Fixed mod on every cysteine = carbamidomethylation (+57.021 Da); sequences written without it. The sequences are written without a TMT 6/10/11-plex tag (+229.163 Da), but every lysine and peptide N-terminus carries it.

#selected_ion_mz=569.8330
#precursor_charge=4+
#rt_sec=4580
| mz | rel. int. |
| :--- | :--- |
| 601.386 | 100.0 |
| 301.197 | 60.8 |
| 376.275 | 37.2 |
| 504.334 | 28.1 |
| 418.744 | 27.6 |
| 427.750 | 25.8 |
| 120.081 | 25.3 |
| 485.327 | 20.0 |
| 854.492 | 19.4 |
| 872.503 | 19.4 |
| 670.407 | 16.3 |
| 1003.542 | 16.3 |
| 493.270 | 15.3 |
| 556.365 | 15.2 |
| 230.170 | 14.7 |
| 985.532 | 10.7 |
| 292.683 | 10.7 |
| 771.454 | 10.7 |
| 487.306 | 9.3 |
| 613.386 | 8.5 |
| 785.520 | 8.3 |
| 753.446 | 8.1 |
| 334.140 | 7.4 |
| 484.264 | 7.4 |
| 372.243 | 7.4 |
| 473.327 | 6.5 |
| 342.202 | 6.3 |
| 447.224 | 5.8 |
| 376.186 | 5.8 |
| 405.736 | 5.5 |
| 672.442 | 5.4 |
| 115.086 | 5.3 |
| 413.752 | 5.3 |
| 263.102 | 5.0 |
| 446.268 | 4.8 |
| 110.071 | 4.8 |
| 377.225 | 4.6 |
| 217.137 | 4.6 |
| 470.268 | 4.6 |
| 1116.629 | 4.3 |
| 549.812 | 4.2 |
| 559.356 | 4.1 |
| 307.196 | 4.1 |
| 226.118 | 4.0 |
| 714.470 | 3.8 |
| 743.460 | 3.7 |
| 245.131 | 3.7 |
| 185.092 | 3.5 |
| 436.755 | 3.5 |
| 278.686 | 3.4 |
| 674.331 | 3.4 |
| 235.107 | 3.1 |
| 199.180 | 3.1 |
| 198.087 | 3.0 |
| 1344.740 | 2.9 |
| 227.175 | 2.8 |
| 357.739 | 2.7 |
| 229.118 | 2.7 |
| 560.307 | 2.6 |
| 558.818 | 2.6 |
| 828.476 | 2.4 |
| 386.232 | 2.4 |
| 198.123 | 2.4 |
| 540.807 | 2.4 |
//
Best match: AALAGGTTMIIDFAIPQK
Est. probability: 99%
Theoretical neutral mass: 2275.3016 Da
Precursor mass error: +0.6 ppm
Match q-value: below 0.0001
Protein match: Dihydropyrimidinase (Dpys, Q9EQF5)
Position in protein: 89-106
Measured neutral mass: 2275.303 Da
Fragment assignments:
y3	601.386
y3^2+	301.197
y1	376.275
y2	504.334
Imm-F	120.081
b3	485.327
b8-18	854.492
b8	872.503
b6	670.407
b9	1003.542
b4	556.365
cleaved tag	230.170
b9-18	985.532
y3-17^2+	292.683
b7	771.454
y2-17	487.306
b5	613.386
internal DFA	334.140
b2	372.243
internal IID	342.202
internal TTMI	447.224
internal IDF	376.186
internal DF	263.102
internal MI-28	217.137
b10	1116.629
internal PQ	226.118
y4	714.470
a7	743.460
internal MI	245.131
internal DF-28	235.107
internal II-28	199.180
b12	1344.740
internal II	227.175
y4^2+	357.739
internal ID	229.118
internal PQ-28	198.123

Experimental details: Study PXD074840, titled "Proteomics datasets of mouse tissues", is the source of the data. The sample was taken from Mus musculus. Sample conditions: strain: C57BL/6N; sex: male and female mixed in TMT set. The peptides come from proteins digested with trypsin. Instrument: Orbitrap Exploris 240, HCD.